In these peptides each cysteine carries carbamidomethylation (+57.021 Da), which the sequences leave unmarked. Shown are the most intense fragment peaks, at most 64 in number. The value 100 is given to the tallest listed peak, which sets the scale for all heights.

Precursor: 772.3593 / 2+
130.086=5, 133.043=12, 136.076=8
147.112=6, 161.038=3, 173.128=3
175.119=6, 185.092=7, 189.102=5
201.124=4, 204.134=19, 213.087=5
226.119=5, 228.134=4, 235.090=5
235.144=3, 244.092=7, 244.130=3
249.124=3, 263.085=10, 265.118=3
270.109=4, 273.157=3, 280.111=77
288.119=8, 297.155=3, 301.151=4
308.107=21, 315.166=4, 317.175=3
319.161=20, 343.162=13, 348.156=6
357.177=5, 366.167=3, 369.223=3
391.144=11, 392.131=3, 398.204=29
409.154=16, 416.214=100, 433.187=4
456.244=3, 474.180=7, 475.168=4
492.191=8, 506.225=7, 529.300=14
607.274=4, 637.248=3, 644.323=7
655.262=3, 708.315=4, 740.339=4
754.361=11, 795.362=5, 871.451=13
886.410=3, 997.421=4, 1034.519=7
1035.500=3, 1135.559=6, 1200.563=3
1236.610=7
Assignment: CFTTYVQDLPN[Deamidated]GK
Certainty: confident, 99%
Formula: C68H102N16O23S
Calculated mass: 1542.7024 Da
Matched intensity: 77%
Bonds covered: 10 of 12
Precursor neutral mass: 1542.704 Da
Identified fragments:
130.086 → y1-NH3+
133.043 → a1+
136.076 → imm(Y)
147.112 → y1+
185.092 → int. PN[Deamidated]-CO
204.134 → y2+
213.087 → int. PN[Deamidated]
228.134 → int. VQ
244.092 → int. QD
249.124 → int. FT
265.118 → int. TY
270.109 → int. PN[Deamidated]G
280.111 → a2+
301.151 → y3-H2O+
308.107 → b2+
319.161 → y3+
343.162 → int. VQD
348.156 → int. TTY-H2O
357.177 → int. QDL
366.167 → int. TTY
391.144 → b3-H2O+
398.204 → y4-H2O+
409.154 → b3+
416.214 → y4+
456.244 → int. VQDL
492.191 → b4-H2O+
506.225 → int. YVQD
529.300 → y5+
644.323 → y6+
871.451 → y8+
1034.519 → y9+
1135.559 → y10+
1236.610 → y11+

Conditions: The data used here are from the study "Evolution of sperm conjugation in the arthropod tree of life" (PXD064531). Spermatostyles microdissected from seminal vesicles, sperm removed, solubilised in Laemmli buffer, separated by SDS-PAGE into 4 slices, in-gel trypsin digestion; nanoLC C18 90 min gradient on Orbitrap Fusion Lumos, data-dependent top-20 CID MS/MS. Conditions of this sample: organism: Cuerna striata; material: spermatostyles (pooled from several males); extract: SDS-PAGE gel slice, in-gel tryptic digest; fraction: gel slice 4. The protease here was trypsin. What were the spectra measured on? Orbitrap Fusion Lumos.